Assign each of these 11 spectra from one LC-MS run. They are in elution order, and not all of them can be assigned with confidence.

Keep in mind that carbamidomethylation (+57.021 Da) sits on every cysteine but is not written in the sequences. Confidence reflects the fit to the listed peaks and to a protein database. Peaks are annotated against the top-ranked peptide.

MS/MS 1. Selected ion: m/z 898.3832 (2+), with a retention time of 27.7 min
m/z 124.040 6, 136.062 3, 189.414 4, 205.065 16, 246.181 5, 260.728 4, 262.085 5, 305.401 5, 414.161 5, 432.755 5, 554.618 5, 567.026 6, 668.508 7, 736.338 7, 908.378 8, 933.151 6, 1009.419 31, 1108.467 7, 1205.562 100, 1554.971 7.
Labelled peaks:
mz,ion
246.181,y2 +VK
736.338,y6
205.065,b2 +GM[+15.9949]
262.085,b3 +G
414.161,b5-CH4SO
Putative peptide: GM[+15.9949]GESNPVTGNTCDNVK [0.90]
Mods: oxidation on M2
Matched intensity: 16%
Backbone bonds with an ion: 4 of 16
Order not fixed by the main ion series: G1-M2, E4-N11, T12-N15, V16-K17

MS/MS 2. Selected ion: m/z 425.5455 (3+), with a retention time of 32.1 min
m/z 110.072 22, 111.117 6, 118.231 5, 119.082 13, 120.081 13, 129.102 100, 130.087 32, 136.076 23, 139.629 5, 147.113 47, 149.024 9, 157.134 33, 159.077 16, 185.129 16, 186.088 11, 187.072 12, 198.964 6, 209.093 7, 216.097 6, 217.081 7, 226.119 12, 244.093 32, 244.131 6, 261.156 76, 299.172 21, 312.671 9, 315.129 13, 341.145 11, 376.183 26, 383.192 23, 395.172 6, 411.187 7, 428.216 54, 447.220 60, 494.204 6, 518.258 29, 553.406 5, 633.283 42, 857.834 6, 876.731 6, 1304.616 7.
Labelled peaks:
mz,ion
147.113,y1 +K
261.156,y2 +N
376.183,y3 +D
447.220,y4 +A
518.258,y5 +A
633.283,y6 +D
185.129,b2 +LA
299.172,b3 +N
428.216,b4 +E
129.102,y1-H2O
130.087,y1-NH3
244.131,y2-NH3
411.187,b4-NH3
157.134,a2
159.077,int DA-CO
186.088,int AN
187.072,int DA
216.097,int NE-CO
217.081,int TD
244.093,int NE
315.129,int ANE
Putative peptide: LANELTDAADNK [0.99]
Mods: none
Matched intensity: 76%
Backbone bonds with an ion: 9 of 11
Order not fixed by the main ion series: L1-A2, L5-T6

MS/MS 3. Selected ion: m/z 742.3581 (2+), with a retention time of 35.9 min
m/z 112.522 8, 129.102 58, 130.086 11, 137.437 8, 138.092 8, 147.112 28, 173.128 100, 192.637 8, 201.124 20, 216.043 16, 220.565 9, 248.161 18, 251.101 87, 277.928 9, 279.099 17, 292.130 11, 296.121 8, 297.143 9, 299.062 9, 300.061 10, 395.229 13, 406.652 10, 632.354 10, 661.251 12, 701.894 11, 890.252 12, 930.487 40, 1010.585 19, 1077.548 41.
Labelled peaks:
mz,ion
147.112,y1 +K
632.354,y5
930.487,y9
1077.548,y10 +F
279.099,b2 +DY
129.102,y1-H2O
130.086,y1-NH3
251.101,a2
Putative peptide: DYQFGGPSIKDEK [0.90]
Mods: none
Matched intensity: 47%
Backbone bonds with an ion: 5 of 12
Order not fixed by the main ion series: D1-Y2, G5-S8, I9-E12

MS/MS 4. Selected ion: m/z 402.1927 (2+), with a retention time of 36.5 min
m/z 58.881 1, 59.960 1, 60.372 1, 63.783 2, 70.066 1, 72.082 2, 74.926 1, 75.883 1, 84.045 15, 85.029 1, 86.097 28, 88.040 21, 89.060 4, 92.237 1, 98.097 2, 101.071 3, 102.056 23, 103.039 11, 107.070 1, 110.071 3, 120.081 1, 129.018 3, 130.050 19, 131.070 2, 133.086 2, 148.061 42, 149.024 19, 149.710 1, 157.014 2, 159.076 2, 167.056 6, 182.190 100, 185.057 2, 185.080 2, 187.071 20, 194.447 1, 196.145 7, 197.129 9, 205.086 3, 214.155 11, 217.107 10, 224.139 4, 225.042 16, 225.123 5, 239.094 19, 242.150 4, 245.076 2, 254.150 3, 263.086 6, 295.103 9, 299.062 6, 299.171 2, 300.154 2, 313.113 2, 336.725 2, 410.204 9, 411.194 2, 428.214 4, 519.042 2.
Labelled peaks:
mz,ion
148.061,y1 +E
263.086,y2 +D
242.150,b2 +QL
299.171,b3 +G
428.214,b4 +E
130.050,y1-H2O
245.076,y2-H2O
224.139,b2-H2O
225.123,b2-NH3
410.204,b4-H2O
101.071,a1
214.155,a2
300.154,int LGE
84.045,immonium E-H2O
86.097,immonium L/I
88.040,immonium D
102.056,immonium E
Putative peptide: QLGELDE [0.98]
Mods: none
Matched intensity: 41%
Backbone bonds with an ion: 5 of 6
Order not fixed by the main ion series: Q1-L2

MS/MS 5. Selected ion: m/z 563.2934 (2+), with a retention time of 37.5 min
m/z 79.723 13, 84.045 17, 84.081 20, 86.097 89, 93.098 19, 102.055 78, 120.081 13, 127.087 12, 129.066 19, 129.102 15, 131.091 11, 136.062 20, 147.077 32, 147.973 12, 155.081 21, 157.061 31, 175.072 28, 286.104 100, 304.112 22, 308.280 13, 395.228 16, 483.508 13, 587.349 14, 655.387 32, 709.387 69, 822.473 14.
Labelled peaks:
mz,ion
395.228,y3 +TFK
709.387,y6 +SVQ
822.473,y7 +I
175.072,b2 +SS
304.112,b3 +E
129.102,y1-H2O
157.061,b2-H2O
286.104,b3-H2O
147.077,a2
84.045,immonium E-H2O
84.081,immonium K-NH3
86.097,immonium L/I
102.055,immonium E
120.081,immonium F
Putative peptide: SSEISVQTFK [0.90]
Mods: none
Matched intensity: 73%
Backbone bonds with an ion: 4 of 9
Order not fixed by the main ion series: S5-Q7, T8-K10

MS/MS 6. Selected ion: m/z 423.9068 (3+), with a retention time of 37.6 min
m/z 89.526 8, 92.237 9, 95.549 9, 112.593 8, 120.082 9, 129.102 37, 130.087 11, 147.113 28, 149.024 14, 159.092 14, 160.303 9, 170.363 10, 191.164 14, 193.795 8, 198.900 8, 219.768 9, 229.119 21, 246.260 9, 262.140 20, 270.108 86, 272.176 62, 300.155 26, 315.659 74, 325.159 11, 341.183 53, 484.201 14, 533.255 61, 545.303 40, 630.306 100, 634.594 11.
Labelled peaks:
mz,ion
147.113,y1 +K
262.140,y2 +D
533.255,y5 +GDV
630.306,y6 +P
315.659,y6²⁺
129.102,y1-H2O
130.087,y1-NH3
112.593,b2-H2O²⁺
270.108,int PGD
300.155,int LDA
484.201,int PGDVD
Putative peptide: IKLDAVPGDVDK [0.90]
Mods: none
Matched intensity: 58%
Backbone bonds with an ion: 4 of 11
Order not fixed by the main ion series: I1-V6, G8-V10

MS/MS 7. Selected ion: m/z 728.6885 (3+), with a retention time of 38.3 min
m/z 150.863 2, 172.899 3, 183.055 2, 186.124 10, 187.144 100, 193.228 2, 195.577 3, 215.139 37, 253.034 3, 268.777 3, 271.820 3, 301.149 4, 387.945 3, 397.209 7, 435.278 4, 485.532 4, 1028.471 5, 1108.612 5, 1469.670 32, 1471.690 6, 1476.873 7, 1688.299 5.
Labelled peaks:
mz,ion
397.209,y3 +SYK
1028.471,y9
1469.670,y13
215.139,b2 +TI
187.144,a2
186.124,int GK
301.149,int DGK
Putative peptide: TIVTDGKPQTDNDTGMISYK [0.60]

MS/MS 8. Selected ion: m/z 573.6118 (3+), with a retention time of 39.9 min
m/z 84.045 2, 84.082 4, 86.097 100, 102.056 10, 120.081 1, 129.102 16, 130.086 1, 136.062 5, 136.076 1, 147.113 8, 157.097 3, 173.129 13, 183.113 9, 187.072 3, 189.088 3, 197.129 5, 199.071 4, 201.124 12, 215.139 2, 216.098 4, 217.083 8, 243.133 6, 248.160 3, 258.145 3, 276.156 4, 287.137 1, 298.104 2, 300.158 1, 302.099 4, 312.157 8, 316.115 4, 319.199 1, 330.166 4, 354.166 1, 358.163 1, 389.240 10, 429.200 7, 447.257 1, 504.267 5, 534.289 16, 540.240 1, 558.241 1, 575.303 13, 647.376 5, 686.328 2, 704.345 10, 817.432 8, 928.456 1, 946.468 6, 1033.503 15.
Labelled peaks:
mz,ion
147.113,y1 +K
248.160,y2 +T
319.199,y3 +A
447.257,y5 +GA
534.289,y6 +S
647.376,y7 +I
157.097,b2 +GV
130.086,y1-NH3
129.102,a2
173.129,int IS-CO
183.113,int IS-H2O
187.072,int GE
201.124,int IS
216.098,int SGA
258.145,int ISG
287.137,int SGAA
302.099,int GED
358.163,int EDI
84.045,immonium E-H2O
84.082,immonium K-NH3
86.097,immonium L/I
102.056,immonium E
Putative peptide: GVGEDISDGGNAISGAATK [0.90]
Mods: none
Matched intensity: 61%
Backbone bonds with an ion: 7 of 18
Order not fixed by the main ion series: G1-V2, G3-A12, G15-A16

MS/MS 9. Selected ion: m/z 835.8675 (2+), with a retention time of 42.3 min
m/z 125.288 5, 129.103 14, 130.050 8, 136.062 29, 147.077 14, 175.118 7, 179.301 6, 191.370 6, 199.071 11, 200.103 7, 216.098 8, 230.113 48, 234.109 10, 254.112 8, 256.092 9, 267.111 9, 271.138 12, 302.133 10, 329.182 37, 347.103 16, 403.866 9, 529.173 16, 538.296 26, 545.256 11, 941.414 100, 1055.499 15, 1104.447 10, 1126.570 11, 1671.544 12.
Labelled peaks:
mz,ion
175.118,y1 +R
538.296,y4 +TYV
941.414,y8
200.103,b2 +QA
271.138,b3 +A
254.112,b3-NH3
529.173,b5-NH3
347.103,int ACD
Putative peptide: QAACDALGCADTYVR [0.90]
Mods: only the fixed ones
Matched intensity: 40%
Backbone bonds with an ion: 5 of 14
Order not fixed by the main ion series: Q1-A2, C4-L7, G8-D11, T12-V14

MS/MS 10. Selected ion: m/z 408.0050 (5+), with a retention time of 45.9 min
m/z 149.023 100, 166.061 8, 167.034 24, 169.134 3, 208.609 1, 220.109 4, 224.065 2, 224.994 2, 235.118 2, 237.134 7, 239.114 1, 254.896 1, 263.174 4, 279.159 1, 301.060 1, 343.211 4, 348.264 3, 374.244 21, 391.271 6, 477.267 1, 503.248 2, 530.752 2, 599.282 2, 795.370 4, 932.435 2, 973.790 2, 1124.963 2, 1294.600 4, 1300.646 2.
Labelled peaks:
mz,ion
343.211,y3 +APR
795.370,y7
932.435,y8 +H
530.752,y10²⁺ +GA
599.282,y11²⁺ +H
1294.600,y12 +P
237.134,b2 +VH
Putative peptide: VHPVTHAPHGAHGEHEAPR [0.90]
Mods: none
Matched intensity: 11%
Backbone bonds with an ion: 7 of 18
Order not fixed by the main ion series: V1-H2, P3-A7, G10-A11, G13-E16, A17-R19

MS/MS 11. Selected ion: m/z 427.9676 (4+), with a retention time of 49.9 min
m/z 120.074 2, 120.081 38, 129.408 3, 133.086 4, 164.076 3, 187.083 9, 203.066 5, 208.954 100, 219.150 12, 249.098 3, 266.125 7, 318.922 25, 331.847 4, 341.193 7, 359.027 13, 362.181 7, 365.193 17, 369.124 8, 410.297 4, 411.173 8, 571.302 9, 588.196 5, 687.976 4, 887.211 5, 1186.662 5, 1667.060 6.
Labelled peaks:
mz,ion
341.193,y3 +GHK
571.302,y5 +MV
266.125,b2 +QH
365.193,b3 +V
249.098,b2-NH3
120.081,immonium F
Putative peptide: QHVPVFVSDEMVGHK [0.90]
Mods: none
Matched intensity: 26%
Backbone bonds with an ion: 4 of 14
Order not fixed by the main ion series: Q1-H2, P4-E10, M11-V12, G13-K15

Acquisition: Digested with trypsin.